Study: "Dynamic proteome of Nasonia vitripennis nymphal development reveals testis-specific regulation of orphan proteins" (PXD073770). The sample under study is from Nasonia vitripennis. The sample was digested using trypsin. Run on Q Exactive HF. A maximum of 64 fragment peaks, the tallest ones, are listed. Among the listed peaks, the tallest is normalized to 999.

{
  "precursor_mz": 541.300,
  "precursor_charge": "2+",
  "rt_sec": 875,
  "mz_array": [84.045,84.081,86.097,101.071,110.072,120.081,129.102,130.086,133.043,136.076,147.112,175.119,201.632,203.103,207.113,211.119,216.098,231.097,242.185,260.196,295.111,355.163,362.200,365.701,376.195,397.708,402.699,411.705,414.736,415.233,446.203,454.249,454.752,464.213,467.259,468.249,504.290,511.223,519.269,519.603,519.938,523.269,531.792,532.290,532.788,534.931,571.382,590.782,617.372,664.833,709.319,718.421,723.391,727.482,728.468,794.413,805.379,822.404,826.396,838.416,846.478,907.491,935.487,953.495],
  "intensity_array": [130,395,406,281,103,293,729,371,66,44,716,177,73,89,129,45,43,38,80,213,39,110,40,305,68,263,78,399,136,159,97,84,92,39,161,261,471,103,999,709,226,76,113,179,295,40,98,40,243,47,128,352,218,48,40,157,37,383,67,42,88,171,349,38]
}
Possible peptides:
#1 C(cam)GHRPTLLK (very high)
Formula: C46H80N16O12S | Matched intensity: 47% | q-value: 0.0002 | Species: Nasonia vitripennis | Observed mass: 1080.585 Da | Residues whose order the peaks leave open: C1-H3, P5-T6
Peaks accounted for:
147.112,y1+
260.196,y2+
571.382,y5+
727.482,y6+
511.223,b4+
709.319,b6+
355.163,b6++
822.404,b7+
411.705,b7++
935.487,b8+
468.249,b8++
129.102,y1-H2O+
130.086,y1-NH3+
242.185,y2-H2O+
805.379,b7-NH3+
402.699,b7-H2O++
133.043,a1+
794.413,a7+
907.491,a8+
532.290,p-H2O++
532.788,p-NH3++
84.081,imm. K-NH3
86.097,imm. L/I
110.072,imm. H